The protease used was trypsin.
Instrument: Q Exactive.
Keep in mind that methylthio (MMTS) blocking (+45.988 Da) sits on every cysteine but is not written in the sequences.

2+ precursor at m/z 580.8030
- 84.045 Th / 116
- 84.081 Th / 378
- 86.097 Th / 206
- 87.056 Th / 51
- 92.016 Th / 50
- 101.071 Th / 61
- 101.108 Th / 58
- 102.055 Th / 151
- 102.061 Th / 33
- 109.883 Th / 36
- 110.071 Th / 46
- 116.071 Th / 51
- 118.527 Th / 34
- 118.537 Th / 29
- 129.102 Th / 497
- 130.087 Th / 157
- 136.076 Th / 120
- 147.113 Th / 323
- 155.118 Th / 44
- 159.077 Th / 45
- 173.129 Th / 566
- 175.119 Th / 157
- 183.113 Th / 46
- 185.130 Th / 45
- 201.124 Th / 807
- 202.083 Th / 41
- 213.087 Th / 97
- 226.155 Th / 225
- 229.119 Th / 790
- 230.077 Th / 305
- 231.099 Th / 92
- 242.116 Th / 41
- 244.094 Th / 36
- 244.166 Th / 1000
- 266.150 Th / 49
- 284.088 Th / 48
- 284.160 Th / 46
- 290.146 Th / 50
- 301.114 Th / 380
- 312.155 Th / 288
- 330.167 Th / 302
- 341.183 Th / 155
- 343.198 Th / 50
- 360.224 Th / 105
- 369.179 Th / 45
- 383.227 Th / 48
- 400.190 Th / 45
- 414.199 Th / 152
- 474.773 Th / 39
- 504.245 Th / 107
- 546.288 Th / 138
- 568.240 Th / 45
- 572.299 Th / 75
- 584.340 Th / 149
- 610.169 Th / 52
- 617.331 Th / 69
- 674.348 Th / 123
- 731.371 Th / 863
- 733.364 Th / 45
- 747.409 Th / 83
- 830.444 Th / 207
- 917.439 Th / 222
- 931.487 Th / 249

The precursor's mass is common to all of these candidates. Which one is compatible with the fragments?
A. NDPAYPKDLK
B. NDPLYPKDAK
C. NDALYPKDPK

C fits best.

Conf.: 0.90
Annotation:
84.081,immonium K-NH3
86.097,immonium L/I
87.056,a1
101.108,immonium K
129.102,y1-H2O
130.087,y1-NH3
136.076,immonium Y
147.113,y1
202.083,a2
226.155,y2-H2O
230.077,b2
244.166,y2
284.088,b3-NH3
284.160,y5-NH3²⁺
301.114,b3
341.183,y3-H2O
414.199,b4
504.245,internal YPKD
584.340,y5
747.409,y6
917.439,b8
Likely interfering peptide: VETVGGAGENVK, charge 2, m/z 580.30; its peaks: b2 229.119, b3 330.167, y3 360.224, y5 546.288, y7 674.348, y8 731.371, y10 931.487